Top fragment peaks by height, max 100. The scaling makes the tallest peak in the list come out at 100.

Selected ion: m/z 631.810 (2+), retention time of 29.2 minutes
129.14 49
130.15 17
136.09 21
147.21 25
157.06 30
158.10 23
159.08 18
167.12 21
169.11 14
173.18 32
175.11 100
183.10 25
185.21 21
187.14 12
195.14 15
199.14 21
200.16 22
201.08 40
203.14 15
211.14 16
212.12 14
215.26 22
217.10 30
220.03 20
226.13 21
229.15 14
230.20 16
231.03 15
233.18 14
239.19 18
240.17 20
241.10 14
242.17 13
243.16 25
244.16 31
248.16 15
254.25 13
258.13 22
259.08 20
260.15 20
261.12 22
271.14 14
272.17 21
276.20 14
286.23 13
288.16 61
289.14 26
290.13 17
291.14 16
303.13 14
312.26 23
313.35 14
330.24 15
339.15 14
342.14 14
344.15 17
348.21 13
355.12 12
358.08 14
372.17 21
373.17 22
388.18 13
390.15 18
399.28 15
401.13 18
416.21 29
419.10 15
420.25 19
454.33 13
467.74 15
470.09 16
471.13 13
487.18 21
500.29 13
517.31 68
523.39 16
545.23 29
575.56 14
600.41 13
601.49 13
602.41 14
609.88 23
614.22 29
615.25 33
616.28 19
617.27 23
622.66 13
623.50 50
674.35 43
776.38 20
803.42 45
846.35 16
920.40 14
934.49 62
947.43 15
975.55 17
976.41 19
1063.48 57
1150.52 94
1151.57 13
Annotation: {"y1": 175.11, "y2": 288.16, "a1": 129.14, "y1-H2O": 157.06, "a2": 243.16, "b4": 487.18, "b3": 372.17, "y6": 776.38, "a3": 344.15, "b7": 846.35, "b4-NH3": 470.09, "y3-H2O": 399.28, "b2": 271.14, "b2-NH3": 254.25, "b3-NH3": 355.12}
Candidate sequences:
* RNTDEMVELR [0.99]
Modifications: none; Theoretical neutral mass: 1261.6085 Da; Matched intensity: 19%; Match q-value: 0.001; Protein: Heterogeneous nuclear ribonucleoprotein K (HNRNPK, P61978); Position in protein: 37-46; Organism: Homo sapiens; Termini: one end was not made by the enzyme; Order not fixed by the main ion series: R1-N2, E5-V7

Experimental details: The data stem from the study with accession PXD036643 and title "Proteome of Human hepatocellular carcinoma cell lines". Sample from Homo sapiens. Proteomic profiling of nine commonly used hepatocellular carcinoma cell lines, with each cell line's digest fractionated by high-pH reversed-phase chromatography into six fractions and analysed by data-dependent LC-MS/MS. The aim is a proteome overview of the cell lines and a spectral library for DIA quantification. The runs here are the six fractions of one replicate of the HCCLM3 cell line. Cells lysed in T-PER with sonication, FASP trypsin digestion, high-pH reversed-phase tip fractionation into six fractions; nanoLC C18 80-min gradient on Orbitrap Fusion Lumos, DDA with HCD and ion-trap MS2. Sample conditions: run type: fraction series; strain: HCCLM3; material: cultured cells; health: hepatocellular carcinoma; medium: DMEM with 10% fetal bovine serum; extract: whole-cell lysate tryptic peptides, high-pH reversed-phase fractionated; fraction: 1. Protease: trypsin. Tandem mass spectra were obtained by HCD. The fragment scans are low resolution (about ±0.5 m/z).